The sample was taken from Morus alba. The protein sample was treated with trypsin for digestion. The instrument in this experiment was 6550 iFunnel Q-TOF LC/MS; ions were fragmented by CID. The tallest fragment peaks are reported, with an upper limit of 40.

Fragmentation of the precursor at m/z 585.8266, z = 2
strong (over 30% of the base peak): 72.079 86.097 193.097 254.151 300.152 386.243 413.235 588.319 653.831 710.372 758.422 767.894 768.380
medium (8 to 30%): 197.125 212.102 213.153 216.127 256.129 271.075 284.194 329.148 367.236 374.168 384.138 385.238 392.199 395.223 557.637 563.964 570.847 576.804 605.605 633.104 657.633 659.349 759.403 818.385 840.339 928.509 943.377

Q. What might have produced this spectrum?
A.
#1 ELGIVAGLQDR [99%]

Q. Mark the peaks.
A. 588.32 (y5) | 659.35 (y6) | 758.42 (y7) | 928.51 (y9) | 300.15 (b3) | 413.24 (b4) | 395.22 (b4-H2O) | 284.19 (int. LGI) | 72.08 (immonium V) | 86.10 (immonium L/I)